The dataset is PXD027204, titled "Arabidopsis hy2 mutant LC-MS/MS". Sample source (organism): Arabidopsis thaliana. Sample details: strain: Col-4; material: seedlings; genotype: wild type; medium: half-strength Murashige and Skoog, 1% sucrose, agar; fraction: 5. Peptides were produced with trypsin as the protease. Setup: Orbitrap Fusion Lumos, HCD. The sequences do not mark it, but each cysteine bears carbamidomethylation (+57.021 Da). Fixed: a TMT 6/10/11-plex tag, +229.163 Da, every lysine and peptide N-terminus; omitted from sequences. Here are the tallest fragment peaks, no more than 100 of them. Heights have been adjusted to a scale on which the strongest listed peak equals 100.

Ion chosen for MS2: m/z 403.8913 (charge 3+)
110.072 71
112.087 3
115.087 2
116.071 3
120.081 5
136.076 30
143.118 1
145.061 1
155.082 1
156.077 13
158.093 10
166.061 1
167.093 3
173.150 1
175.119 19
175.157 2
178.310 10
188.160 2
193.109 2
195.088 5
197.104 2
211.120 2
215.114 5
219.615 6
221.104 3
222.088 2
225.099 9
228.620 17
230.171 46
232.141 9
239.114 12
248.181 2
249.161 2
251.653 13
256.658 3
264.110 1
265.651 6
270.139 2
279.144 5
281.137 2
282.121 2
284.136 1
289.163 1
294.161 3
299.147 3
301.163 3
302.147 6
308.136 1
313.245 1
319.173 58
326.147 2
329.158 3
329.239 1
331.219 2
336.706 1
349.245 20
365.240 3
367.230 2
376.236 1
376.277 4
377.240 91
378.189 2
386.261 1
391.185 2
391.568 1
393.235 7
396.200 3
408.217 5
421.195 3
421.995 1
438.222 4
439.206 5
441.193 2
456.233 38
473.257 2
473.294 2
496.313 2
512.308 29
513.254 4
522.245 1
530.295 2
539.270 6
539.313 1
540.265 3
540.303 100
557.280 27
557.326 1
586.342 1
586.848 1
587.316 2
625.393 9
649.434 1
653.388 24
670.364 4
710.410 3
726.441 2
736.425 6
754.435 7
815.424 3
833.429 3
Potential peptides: {"FYITHSGR": "99%"}
Error: +1.3 ppm
Backbone bonds with an ion: 7 of 7
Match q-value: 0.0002
Order not shown by the fragments: none
Assigned peaks: 175.119 is y1, 232.141 is y2, 319.173 is y3, 456.233 is y4, 228.620 is y4^2, 557.280 is y5, 279.144 is y5^2, 670.364 is y6, 833.429 is y7, 377.240 is b1, 540.303 is b2, 653.388 is b3, 754.435 is b4, 158.093 is y1-17, 215.114 is y2-17, 301.163 is y3-18, 302.147 is y3-17, 438.222 is y4-18, 439.206 is y4-17, 219.615 is y4-18^2, 539.270 is y5-18, 270.139 is y5-18^2, 815.424 is y7-18, 408.217 is y7-18^2, 736.425 is b4-18, 349.245 is a1, 512.308 is a2, 625.393 is a3, 726.441 is a4, 145.061 is internal SG, 197.104 is internal HS-28, 211.120 is internal TH-28, 221.104 is internal TH-18, 225.099 is internal HS, 239.114 is internal TH, 264.110 is internal HSG-18, 282.121 is internal HSG, 308.136 is internal THS-18, 326.147 is internal THS, 110.072 is Imm-H, 112.087 is Imm-R-17, 120.081 is Imm-F, 136.076 is Imm-Y, 230.171 is tag ion